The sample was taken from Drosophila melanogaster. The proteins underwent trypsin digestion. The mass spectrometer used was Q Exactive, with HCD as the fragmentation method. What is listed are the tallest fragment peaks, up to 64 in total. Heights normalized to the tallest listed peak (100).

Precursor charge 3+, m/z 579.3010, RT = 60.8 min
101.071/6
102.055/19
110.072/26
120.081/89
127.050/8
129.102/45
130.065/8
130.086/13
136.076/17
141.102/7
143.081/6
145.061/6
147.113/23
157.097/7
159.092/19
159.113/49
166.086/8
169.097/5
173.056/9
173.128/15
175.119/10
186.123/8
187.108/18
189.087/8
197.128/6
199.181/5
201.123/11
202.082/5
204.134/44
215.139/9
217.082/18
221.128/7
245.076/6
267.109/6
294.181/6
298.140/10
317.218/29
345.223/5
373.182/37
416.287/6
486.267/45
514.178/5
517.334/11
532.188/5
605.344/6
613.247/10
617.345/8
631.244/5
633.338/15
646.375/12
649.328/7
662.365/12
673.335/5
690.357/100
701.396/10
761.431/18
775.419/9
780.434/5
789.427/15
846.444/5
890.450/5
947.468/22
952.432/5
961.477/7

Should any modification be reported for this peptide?
Negative.

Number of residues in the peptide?
Peptide length = 16 residues.

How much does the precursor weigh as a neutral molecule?
Result 1734.881 Da; calc: (m/z − 1.00728) × 3.

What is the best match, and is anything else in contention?
RTDIFGVGDEETVIGK
ID confidence: almost certain
Alternative assignments: none close

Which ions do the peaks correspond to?
102.055 -> E immonium, 120.081 -> F immonium, 129.102 -> y1-H2O, 130.086 -> y1-NH3, 145.061 -> int GD-CO, 147.113 -> y1, 157.097 -> int GV, 159.113 -> y3++, 173.056 -> int GD, 173.128 -> int TV-CO, 186.123 -> y2-H2O, 187.108 -> y2-NH3, 189.087 -> int TD-CO, 201.123 -> int TV, 204.134 -> y2, 217.082 -> int TD, 245.076 -> int DE, 317.218 -> y3, 373.182 -> b3, 416.287 -> y4, 486.267 -> b4, 517.334 -> y5, 605.344 -> a5, 633.338 -> b5, 646.375 -> y6, 662.365 -> a6, 673.335 -> b6-NH3, 690.357 -> b6, 761.431 -> a7, 775.419 -> y7, 789.427 -> b7, 846.444 -> b8, 890.450 -> y8, 947.468 -> y9, 961.477 -> b9

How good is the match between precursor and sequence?
We calculate m/z 579.3002, so the error is +1.3 ppm.

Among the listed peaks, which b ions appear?
b3, b4, b5, b6, b7, b8 and b9.

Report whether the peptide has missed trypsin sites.
Missed cleavage count: 1; located after R1.